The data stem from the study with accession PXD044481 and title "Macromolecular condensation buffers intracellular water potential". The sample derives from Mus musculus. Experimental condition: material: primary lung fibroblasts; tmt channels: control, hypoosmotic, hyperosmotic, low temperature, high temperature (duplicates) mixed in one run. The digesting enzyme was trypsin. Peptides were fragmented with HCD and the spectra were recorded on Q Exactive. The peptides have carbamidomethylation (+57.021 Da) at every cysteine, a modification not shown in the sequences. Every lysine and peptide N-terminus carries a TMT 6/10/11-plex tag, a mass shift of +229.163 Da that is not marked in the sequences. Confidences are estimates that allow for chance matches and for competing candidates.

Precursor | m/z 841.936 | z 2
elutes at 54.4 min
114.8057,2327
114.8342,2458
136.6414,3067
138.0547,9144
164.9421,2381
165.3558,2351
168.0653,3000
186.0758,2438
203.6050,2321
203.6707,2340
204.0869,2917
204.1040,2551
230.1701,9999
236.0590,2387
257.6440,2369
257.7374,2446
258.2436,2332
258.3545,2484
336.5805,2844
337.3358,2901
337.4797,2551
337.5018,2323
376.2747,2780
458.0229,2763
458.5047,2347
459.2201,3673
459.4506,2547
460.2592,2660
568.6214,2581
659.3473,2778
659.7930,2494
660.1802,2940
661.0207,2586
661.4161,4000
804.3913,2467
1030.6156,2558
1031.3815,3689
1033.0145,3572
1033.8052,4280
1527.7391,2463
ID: TEQESLCTEK, 90%
Modifications: only the fixed ones; Elemental formula: C64[13C]8H121N15[15N]2O26S; Theoretical neutral mass: 1681.8598 Da; Bond coverage: 3 of 9; Protein match: Nuclear autoantigenic sperm protein (Nasp, Q99MD9); Species: Mus musculus; Observed mass: 1681.857 Da; Order taken from the database: T1-E2, Q3-S5, L6-E9
Assigned peaks:
y1	376.2747
b2	460.2592
b5	804.3913
tag ion	230.1701